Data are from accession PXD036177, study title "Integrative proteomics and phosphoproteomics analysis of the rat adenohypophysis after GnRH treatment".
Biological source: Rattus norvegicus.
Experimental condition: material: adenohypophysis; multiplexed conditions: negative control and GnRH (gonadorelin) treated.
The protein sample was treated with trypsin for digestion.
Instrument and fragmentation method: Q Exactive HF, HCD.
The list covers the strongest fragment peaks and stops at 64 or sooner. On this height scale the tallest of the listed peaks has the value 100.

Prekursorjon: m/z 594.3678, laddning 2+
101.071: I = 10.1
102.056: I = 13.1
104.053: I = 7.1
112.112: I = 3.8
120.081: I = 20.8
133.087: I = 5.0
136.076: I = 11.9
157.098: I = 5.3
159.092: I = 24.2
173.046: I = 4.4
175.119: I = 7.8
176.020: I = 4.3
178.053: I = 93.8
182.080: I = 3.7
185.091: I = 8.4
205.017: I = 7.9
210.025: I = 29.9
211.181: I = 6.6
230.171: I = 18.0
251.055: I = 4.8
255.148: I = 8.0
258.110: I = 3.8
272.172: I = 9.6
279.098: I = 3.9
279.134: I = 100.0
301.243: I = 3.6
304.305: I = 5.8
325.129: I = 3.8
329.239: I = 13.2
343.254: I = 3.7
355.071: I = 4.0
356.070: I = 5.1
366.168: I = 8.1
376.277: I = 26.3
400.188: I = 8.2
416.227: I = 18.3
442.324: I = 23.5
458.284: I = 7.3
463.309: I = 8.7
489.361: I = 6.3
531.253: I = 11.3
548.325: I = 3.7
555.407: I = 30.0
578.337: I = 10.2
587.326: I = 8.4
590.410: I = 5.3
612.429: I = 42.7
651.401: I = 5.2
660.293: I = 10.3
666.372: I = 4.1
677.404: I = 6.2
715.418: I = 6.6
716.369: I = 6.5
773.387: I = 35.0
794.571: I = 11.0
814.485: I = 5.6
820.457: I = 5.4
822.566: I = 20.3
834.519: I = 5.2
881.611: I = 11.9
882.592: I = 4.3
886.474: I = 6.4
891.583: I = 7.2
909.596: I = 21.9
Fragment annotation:
y1	182.08
y2	279.13
y3	366.17
b1	329.24
b2	442.32
b3	555.41
b4	612.43
b6	822.57
b7	909.60
b7-H2O	891.58
a1	301.24
a6	794.57
Imm-Y	136.08
tag ion	230.17
Peptide call: (+229.16)-VLLGPLSPY [secure]
PTMs: a TMT 6/10/11-plex tag on the N-terminus; Calculated monoisotopic mass: 1186.7165 Da; Precursor error: +3.9 ppm; Backbone bonds with an ion: 7 of 8; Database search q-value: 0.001; Neutral mass: 1186.721 Da; Order not shown by the fragments: P5-L6